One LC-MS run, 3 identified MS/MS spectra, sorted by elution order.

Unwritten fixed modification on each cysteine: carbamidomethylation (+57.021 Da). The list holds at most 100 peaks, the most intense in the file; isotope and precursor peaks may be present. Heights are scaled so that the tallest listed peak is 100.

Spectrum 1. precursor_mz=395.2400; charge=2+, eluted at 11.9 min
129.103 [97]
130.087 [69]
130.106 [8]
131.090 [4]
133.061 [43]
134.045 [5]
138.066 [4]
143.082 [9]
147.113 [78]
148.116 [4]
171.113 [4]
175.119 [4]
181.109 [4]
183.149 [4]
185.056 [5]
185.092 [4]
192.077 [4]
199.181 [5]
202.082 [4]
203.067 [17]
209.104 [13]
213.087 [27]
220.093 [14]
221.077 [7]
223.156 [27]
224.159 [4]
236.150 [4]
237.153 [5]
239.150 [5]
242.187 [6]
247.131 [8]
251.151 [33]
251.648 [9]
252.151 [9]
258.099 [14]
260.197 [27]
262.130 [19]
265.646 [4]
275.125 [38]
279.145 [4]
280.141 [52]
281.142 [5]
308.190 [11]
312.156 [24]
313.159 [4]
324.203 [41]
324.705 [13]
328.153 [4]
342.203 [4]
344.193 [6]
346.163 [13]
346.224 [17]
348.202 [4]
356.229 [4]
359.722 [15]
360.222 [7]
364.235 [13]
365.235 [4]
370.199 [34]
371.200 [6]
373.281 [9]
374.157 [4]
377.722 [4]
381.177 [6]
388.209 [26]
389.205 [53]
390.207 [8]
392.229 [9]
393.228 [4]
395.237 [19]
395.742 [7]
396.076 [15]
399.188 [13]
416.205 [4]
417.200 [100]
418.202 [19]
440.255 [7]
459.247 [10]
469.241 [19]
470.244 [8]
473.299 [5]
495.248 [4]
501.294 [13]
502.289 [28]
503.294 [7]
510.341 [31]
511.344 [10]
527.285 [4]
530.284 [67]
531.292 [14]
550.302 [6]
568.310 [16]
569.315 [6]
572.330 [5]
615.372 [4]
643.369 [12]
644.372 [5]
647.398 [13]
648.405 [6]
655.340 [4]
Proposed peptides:
1) AAHHIIK [almost certain]
Order not shown by the fragments: none
Interpreted peaks: 129.10 (y1-H2O+), 130.09 (y1-NH3+), 130.11 (y1-H2O+ M+1), 131.09 (y1-NH3+ M+1), 143.08 (b2+), 147.11 (y1+), 148.12 (y1+ M+1), 209.10 (b4++), 223.16 (int HI-CO), 224.16 (int HI-CO M+1), 242.19 (y2-H2O+), 247.13 (int HH-CO), 251.15 (int HI), 252.15 (int HI M+1), 260.20 (y2+), 262.13 (b3-H2O+), 265.65 (b5++), 275.13 (int HH), 280.14 (b3+), 281.14 (b3+ M+1), 324.20 (y5++), 324.71 (y5++ M+1), 346.16 (int AHH), 359.72 (y6++), 360.22 (y6++ M+1), 364.24 (int HII), 365.24 (int HII M+1), 373.28 (y3+), 388.21 (int HHI), 389.21 (a4+), 390.21 (a4+ M+1), 399.19 (b4-H2O+), 417.20 (b4+), 418.20 (b4+ M+1), 459.25 (int AHHI), 501.29 (int HHII), 502.29 (a5+), 503.29 (a5+ M+1), 510.34 (y4+), 511.34 (y4+ M+1), 530.28 (b5+), 531.29 (b5+ M+1), 615.37 (a6+), 643.37 (b6+), 644.37 (b6+ M+1), 647.40 (y5+), 648.41 (y5+ M+1)

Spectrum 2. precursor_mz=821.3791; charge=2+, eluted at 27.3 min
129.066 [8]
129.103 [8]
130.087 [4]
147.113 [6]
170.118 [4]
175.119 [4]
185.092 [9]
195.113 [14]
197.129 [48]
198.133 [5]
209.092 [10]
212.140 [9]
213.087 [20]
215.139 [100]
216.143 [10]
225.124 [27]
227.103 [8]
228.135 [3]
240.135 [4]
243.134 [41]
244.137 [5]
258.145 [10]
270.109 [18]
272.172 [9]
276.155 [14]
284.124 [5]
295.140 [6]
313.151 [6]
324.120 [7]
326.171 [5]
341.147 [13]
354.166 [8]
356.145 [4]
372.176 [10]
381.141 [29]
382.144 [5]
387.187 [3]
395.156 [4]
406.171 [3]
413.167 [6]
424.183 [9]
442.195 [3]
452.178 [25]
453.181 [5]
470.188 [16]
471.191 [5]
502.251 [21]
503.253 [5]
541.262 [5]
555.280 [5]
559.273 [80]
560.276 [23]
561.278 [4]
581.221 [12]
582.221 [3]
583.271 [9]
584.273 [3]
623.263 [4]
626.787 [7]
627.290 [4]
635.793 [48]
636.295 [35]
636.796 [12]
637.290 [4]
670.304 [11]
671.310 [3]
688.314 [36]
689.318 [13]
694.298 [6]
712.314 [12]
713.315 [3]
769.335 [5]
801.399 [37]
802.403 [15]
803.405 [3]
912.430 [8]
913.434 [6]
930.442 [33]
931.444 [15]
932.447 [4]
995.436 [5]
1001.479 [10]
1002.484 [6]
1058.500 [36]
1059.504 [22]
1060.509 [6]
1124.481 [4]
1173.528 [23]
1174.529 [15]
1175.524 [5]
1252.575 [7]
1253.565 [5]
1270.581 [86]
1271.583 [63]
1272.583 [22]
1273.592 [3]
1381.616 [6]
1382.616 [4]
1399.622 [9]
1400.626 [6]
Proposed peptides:
1) EIEPDGAELEGPEEK [almost certain]
Order not shown by the fragments: E1-I2, P12-E13
Interpreted peaks: 129.07 (int GA), 129.10 (y1-H2O+), 130.09 (y1-NH3+), 147.11 (y1+), 185.09 (int PD-CO), 209.09 (int EP-H2O), 213.09 (int PD), 215.14 (a2+), 216.14 (a2+ M+1), 225.12 (b2-H2O+), 227.10 (int EP), 243.13 (b2+), 244.14 (b2+ M+1), 258.15 (y2-H2O+), 270.11 (int PDG), 276.16 (y2+), 284.12 (int EGP), 341.15 (int PDGA), 354.17 (b3-H2O+), 356.15 (int PEE), 372.18 (b3+), 387.19 (y3-H2O+), 413.17 (int EGPE), 470.19 (int PDGAE), 471.19 (int PDGAE M+1), 502.25 (y4+), 503.25 (y4+ M+1), 541.26 (y5-H2O+), 559.27 (y5+), 560.28 (y5+ M+1), 561.28 (y5+ M+2), 583.27 (int PDGAEL), 584.27 (int PDGAEL M+1), 623.26 (b6-H2O+), 626.79 (y12-H2O++), 627.29 (y12-H2O++ M+1), 635.79 (y12++), 636.30 (y12++ M+1), 636.80 (y12++ M+2), 670.30 (y6-H2O+), 671.31 (y6-H2O+ M+1), 688.31 (y6+), 689.32 (y6+ M+1), 694.30 (b7-H2O+), 712.31 (b7+), 713.32 (b7+ M+1), 801.40 (y7+), 802.40 (y7+ M+1), 803.41 (y7+ M+2), 912.43 (y8-H2O+), 913.43 (y8-H2O+ M+1), 930.44 (y8+), 931.44 (y8+ M+1), 932.45 (y8+ M+2), 1001.48 (y9+), 1002.48 (y9+ M+1), 1058.50 (y10+), 1059.50 (y10+ M+1), 1060.51 (y10+ M+2), 1173.53 (y11+), 1174.53 (y11+ M+1), 1175.52 (y11+ M+2), 1252.58 (y12-H2O+), 1270.58 (y12+), 1271.58 (y12+ M+1), 1272.58 (y12+ M+2), 1273.59 (y12+ M+3), 1381.62 (y13-H2O+), 1382.62 (y13-H2O+ M+1), 1399.62 (y13+), 1400.63 (y13+ M+1)

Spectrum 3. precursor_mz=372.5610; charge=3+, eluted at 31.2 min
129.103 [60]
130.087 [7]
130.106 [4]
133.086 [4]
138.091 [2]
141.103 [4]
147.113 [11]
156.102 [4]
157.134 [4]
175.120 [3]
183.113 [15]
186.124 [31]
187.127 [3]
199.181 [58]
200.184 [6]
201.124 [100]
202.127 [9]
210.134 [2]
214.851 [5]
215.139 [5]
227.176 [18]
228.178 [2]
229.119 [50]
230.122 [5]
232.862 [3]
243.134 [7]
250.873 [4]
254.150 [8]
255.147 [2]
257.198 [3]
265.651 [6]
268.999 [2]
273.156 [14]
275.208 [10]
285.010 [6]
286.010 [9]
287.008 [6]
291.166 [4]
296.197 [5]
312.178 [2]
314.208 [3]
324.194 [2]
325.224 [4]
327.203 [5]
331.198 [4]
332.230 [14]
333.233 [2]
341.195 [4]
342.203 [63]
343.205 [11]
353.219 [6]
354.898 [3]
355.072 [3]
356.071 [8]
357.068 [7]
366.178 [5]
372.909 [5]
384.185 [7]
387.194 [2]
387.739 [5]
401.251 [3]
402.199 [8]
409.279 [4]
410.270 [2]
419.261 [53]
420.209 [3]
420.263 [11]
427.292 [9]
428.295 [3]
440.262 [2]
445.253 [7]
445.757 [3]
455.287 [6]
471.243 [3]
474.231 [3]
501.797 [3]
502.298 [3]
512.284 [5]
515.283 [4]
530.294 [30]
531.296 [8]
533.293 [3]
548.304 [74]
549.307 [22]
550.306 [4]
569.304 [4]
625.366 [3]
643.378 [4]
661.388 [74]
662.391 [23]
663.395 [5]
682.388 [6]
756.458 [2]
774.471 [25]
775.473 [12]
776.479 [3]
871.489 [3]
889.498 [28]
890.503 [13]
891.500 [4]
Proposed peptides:
1) ILDLIESGKK [almost certain]
Order not shown by the fragments: none
Interpreted peaks: 129.10 (y1-H2O+), 130.09 (y1-NH3+), 130.11 (y1-H2O+ M+1), 147.11 (y1+), 186.12 (int GK), 187.13 (int GK M+1), 199.18 (a2+), 200.18 (a2+ M+1), 201.12 (int LD-CO), 202.13 (int LD-CO M+1), 210.13 (y4++), 215.14 (int IE-CO), 227.18 (b2+), 228.18 (b2+ M+1), 229.12 (int LD), 230.12 (int LD M+1), 243.13 (int IE), 255.15 (int SGK-H2O), 257.20 (y2-H2O+), 265.65 (y5-H2O++), 273.16 (int SGK), 275.21 (y2+), 314.21 (a3+), 324.19 (b3-H2O+), 331.20 (y6++), 332.23 (y3+), 333.23 (y3+ M+1), 342.20 (b3+), 343.21 (b3+ M+1), 387.74 (y7++), 401.25 (y4-H2O+), 402.20 (int ESGK), 419.26 (y4+), 420.26 (y4+ M+1), 427.29 (a4+), 428.30 (a4+ M+1), 445.25 (y8++), 445.76 (y8++ M+1), 455.29 (b4+), 471.24 (int DLIE), 501.80 (y9++), 502.30 (y9++ M+1), 530.29 (y5-H2O+), 531.30 (y5-H2O+ M+1), 548.30 (y5+), 549.31 (y5+ M+1), 550.31 (y5+ M+2), 643.38 (y6-H2O+), 661.39 (y6+), 662.39 (y6+ M+1), 663.40 (y6+ M+2), 756.46 (y7-H2O+), 774.47 (y7+), 775.47 (y7+ M+1), 776.48 (y7+ M+2), 871.49 (y8-H2O+), 889.50 (y8+), 890.50 (y8+ M+1), 891.50 (y8+ M+2)

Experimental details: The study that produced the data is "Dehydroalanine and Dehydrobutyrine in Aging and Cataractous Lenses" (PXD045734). Species: Homo sapiens. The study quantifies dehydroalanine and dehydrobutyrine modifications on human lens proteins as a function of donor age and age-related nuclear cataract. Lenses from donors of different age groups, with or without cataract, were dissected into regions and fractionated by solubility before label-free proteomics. Sample conditions: material: lens fiber cells; extract: urea-insoluble fraction. Protease: trypsin. The measurements used Q Exactive as the mass spectrometer and HCD for fragmentation.